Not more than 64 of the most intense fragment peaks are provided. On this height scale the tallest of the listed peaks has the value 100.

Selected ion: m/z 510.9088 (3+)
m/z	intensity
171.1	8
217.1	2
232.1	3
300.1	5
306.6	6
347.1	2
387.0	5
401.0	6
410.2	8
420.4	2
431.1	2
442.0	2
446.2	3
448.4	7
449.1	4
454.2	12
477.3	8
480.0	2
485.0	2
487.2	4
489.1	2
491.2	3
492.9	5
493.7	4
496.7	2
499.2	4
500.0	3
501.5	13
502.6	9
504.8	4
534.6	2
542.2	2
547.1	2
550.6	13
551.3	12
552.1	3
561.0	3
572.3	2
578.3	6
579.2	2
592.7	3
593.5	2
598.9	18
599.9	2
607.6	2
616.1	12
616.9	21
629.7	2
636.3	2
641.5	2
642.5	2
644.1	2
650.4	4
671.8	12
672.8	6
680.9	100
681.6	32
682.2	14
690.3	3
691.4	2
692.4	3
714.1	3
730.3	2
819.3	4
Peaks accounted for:
- 232.1: y(2)
- 347.1: y(3)
- 420.4: y(7)++
- 477.3: y(8)++
- 550.6: y(9)++
- 616.1: y(10)++
- 680.9: y(11)++
- 454.2: y(11)+++
- 730.3: y(12)++
- 171.1: b(2)
- 300.1: b(3)
- 578.3: b(5)
- 692.4: b(6)
- 650.4: b(11)++
- 671.8: y(11)-H2O++
- 579.2: b(5) M+1
First choice: AVEMFNNHQLDGR
Probability correct: 99%
Other candidates: none in contention
Mods: none
Formula: C64H99N21O21S
Calculated monoisotopic mass: 1529.7045 Da
Mass error: +0.0 ppm
Precursor neutral mass: 1529.705 Da

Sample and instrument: The digesting enzyme was trypsin. The method of fragmentation was CID. Fragment masses are of low resolution, good to about 0.5 m/z.